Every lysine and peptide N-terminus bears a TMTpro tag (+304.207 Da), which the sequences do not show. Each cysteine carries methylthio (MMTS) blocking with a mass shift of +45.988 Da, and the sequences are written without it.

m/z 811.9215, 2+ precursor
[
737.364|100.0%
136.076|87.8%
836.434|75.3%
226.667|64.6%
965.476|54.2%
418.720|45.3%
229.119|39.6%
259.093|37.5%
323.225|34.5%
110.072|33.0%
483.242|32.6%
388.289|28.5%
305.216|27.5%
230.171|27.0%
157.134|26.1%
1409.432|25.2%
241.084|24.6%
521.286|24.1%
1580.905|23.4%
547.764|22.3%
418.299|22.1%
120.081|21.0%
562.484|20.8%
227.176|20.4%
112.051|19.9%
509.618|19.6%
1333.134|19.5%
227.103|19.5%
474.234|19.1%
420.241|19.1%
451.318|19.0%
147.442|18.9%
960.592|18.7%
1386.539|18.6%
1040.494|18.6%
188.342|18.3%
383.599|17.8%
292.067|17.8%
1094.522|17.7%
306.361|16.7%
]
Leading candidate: SESEVEEAAAIIA, probability 0.80 or other, probability 0.20
Annotation: 737.364 = b4, 836.434 = b5, 965.476 = b6, 305.216 = intact tag, 521.286 = b2, 1094.522 = b7

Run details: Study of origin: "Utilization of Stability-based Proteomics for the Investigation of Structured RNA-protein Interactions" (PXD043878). Taxon: Homo sapiens. Conditions of this sample: strain: LNCaP; material: nuclear lysate. Protein digestion was performed with trypsin. Tandem mass spectra were obtained on Orbitrap Exploris 480 by means of HCD fragmentation.